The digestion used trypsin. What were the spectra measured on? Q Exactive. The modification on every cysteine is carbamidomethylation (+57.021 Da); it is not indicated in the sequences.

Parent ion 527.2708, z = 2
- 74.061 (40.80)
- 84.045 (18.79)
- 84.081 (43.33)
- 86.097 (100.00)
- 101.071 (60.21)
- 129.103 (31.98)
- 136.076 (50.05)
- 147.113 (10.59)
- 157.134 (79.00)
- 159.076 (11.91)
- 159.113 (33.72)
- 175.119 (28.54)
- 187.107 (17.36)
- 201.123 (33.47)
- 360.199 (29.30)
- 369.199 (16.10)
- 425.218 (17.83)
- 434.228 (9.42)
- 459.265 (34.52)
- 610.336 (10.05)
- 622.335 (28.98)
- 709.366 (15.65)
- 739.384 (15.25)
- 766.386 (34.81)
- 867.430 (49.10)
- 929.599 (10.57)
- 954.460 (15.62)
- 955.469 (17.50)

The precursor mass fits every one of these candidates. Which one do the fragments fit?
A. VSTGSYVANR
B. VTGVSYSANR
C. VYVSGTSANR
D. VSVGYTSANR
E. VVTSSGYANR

Final answer: A, VSTGSYVANR. Counting the matched b and y ions gives 10 for A, 4 for B, 3 for C, 6 for D and 3 for E.

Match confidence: very strong
Identified fragments:
m/z 175.119: y1
m/z 360.199: y3
m/z 459.265: y4
m/z 622.335: y5
m/z 709.366: y6
m/z 766.386: y7
m/z 867.430: y8
m/z 434.228: y8²⁺
m/z 954.460: y9
m/z 187.107: b2
m/z 425.218: y8-H2O²⁺
m/z 159.113: a2
m/z 159.076: int(TG)
m/z 74.061: T immonium
m/z 136.076: Y immonium
m/z 955.469: y9 M+1